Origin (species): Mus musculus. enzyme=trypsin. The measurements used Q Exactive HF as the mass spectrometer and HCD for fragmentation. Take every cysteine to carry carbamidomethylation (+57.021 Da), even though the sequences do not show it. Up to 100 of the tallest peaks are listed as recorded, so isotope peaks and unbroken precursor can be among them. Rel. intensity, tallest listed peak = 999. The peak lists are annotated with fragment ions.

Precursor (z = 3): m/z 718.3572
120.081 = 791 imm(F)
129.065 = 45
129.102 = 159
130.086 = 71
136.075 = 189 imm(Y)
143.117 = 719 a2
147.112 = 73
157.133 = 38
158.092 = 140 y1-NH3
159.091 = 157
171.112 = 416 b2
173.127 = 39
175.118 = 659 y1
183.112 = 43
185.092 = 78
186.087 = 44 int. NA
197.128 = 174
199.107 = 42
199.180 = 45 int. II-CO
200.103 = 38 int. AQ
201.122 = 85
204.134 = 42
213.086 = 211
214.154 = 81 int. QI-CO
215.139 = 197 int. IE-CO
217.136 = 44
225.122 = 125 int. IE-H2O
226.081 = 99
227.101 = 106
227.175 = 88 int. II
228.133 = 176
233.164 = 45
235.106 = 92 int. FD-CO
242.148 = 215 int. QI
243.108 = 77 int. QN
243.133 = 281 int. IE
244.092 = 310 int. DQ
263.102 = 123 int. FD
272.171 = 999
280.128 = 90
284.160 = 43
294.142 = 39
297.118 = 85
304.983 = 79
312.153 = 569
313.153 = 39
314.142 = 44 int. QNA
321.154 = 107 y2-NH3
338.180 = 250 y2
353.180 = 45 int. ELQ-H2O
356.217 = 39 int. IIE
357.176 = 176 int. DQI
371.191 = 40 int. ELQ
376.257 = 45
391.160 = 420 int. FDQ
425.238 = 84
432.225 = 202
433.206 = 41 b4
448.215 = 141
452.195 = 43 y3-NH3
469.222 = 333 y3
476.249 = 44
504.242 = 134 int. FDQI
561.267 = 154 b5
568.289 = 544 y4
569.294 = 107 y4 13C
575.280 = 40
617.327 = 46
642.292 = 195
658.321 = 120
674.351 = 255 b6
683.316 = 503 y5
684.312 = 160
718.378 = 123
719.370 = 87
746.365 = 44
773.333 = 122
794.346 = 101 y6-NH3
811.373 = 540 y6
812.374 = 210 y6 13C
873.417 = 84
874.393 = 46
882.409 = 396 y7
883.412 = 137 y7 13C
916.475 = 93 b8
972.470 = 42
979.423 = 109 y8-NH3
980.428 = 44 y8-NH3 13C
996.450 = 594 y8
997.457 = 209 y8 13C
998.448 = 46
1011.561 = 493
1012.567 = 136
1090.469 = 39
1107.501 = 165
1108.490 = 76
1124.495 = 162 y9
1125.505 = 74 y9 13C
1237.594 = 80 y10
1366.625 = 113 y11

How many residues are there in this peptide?
Peptide length = 18 residues.

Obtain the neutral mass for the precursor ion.
The value is 2152.050 Da, the product of (m/z − 1.00728) and 3.

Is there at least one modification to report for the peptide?
No reportable modification.

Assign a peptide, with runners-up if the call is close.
{"AVFDQIIELQNAQDVMYR": 0.99}

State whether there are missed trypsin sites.
No missed sites.

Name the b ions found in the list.
b2, b4, b5, b6 and b8.

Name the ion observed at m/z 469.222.
The signal at m/z 469.222 is annotated y3: the last 3 residues (MYR), charge 1+.